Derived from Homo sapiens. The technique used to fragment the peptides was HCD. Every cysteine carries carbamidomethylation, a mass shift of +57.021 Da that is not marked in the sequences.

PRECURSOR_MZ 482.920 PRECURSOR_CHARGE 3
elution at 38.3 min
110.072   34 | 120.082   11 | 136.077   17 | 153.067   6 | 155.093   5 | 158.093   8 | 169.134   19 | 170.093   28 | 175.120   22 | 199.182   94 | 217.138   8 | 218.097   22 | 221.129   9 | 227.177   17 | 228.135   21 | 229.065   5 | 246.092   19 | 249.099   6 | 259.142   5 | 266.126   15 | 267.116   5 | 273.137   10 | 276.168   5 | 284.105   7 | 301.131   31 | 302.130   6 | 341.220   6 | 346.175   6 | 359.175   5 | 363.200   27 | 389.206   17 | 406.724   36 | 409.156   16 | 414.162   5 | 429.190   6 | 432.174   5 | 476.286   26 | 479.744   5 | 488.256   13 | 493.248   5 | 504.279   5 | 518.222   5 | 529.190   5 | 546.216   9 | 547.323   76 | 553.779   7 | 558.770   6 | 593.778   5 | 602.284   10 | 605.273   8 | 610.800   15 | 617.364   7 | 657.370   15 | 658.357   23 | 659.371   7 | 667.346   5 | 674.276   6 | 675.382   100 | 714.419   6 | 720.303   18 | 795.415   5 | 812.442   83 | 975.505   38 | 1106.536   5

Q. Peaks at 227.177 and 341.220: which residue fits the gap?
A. The residue mass of asparagine (N) is 114.043, which matches the gap of 114.043.

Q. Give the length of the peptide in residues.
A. It contains 12 residues.

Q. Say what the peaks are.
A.
110.072,immonium H
136.077,immonium Y
158.093,y1-NH3
175.120,y1
199.182,a2
218.097,internal NM-CO
227.177,b2
228.135,internal LN
246.092,internal NM
259.142,y2-NH3
266.126,internal HQ
273.137,internal YH-CO
276.168,y2
301.131,internal YH
341.220,b3
346.175,y3-NH3
359.175,internal LNM
363.200,y3
406.724,y7++
409.156,internal NMY
429.190,internal YHQ
432.174,internal MYH
476.286,y4
479.744,y8-NH3++
488.256,y8++
546.216,internal NMYH
547.323,y5
553.779,y9++
602.284,y10-NH3++
610.800,y10++
657.370,y6-H2O
658.357,y6-NH3
667.346,y11++
675.382,y6
795.415,y7-NH3
812.442,y7
975.505,y8

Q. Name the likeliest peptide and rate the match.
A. LLNMYHQALSTR
Est. probability: 0.90
Not ruled out: none close

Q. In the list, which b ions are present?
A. b2 and b3.

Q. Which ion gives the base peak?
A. The annotation at m/z 675.382 is y6, which stands for the last 6 residues (QALSTR), charge 1+.

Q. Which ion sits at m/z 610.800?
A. The ion y10++ accounts for m/z 610.800: the last 10 residues (NMYHQALSTR), charge 2+.

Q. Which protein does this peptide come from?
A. Exocyst complex component 3 (EXOC3, O60645), residues 311 to 322.